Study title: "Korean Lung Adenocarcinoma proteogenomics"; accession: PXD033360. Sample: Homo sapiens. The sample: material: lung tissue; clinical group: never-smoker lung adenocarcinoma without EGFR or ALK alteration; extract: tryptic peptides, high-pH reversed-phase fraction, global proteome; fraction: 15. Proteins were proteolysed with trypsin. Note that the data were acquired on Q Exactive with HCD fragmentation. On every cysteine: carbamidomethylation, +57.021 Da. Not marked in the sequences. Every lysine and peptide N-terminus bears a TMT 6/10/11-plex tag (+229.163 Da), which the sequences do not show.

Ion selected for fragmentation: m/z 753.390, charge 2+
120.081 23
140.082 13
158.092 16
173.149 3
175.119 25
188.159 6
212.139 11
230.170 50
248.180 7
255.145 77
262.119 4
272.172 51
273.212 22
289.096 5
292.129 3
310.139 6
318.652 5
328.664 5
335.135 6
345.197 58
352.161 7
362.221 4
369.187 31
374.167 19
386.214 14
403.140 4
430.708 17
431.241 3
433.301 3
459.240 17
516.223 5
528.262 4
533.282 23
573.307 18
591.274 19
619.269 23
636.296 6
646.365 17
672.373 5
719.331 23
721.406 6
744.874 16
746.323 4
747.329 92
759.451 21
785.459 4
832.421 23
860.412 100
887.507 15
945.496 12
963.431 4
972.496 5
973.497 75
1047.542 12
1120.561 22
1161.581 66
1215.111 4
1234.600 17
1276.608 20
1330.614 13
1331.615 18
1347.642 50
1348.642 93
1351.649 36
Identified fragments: 120.081: immonium F; 158.092: y1-NH3+; 175.119: y1+; 230.170: intact tag; 255.145: y2-NH3+; 262.119: int(FN); 272.172: y2+; 289.096: int(CQ); 345.197: b1+; 369.187: y3-NH3+; 386.214: y3+; 403.140: int(NCQ); 431.241: a2+; 459.240: b2+; 516.223: int(NCQL); 533.282: y4+; 591.274: a3+; 619.269: b3+; 646.365: y5+; 719.331: a4+; 744.874: prec-NH3++; 747.329: b4+; 759.451: y6+; 832.421: a5+; 860.412: b5+; 887.507: y7+; 945.496: a6+; 973.497: b6+; 1047.542: y8+; 1120.561: b7+; 1161.581: y9+; 1234.600: b8+
Likeliest peptide: DNCQLLFNPR
Certainty: near certain
Modifications: only the fixed ones; Chemical formula: C62[13C]4H105N18[15N]O19S; Theoretical neutral mass: 1504.7659 Da; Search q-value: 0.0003; Taxon: Homo sapiens; Measured neutral mass: 1504.765 Da; Residues the ladder does not order: none